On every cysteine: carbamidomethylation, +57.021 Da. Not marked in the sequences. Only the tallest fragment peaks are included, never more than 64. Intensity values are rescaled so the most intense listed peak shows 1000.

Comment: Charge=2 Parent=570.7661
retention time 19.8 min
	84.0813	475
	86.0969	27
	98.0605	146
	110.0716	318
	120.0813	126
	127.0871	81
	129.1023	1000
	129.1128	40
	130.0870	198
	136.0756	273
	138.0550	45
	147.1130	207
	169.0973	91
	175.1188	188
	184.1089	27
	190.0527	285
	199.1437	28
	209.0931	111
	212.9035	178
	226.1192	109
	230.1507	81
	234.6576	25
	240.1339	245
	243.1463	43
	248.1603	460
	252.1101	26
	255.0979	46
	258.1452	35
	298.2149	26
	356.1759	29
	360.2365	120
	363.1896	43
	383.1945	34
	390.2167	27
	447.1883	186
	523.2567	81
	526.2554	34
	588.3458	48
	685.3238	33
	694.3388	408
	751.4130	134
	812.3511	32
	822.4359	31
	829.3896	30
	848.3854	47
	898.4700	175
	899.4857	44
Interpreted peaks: 147.1130 [y1], 248.1603 [y2], 363.1896 [y3], 526.2554 [y4], 694.3388 [y6], 822.4359 [y7], 190.0527 [b1], 447.1883 [b3], 129.1023 [y1-H2O], 130.0870 [y1-NH3], 230.1507 [y2-H2O], 255.0979 [b2-CH4SO], 383.1945 [b3-CH4SO], 84.0813 [immonium K-NH3], 136.0756 [immonium Y]
Candidate: (+42.01)-M(+15.99)EKPAYDTK (high)
Elemental formula: C49H77N11O18S; Monoisotopic mass: 1139.5169 Da; Precursor mass error: +0.7 ppm; Cleavages seen: 7 of 8; Protein match: Uncharacterized protein (DPMN_108409, A0A9D4K8Q1); Residues: 2-10; Observed mass: 1139.518 Da; Residues the ladder does not order: P4-A5

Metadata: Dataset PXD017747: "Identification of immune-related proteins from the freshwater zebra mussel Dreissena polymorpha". The sample material stems from Dreissena polymorpha. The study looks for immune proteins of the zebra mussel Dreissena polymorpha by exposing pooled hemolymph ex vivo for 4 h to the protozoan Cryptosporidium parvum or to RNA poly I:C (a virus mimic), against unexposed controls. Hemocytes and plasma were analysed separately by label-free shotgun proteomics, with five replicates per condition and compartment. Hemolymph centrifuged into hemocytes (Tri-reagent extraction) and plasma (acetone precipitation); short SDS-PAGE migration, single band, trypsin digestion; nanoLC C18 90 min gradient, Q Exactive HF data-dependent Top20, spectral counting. The protein sample was treated with trypsin for digestion. The data come from Q Exactive HF.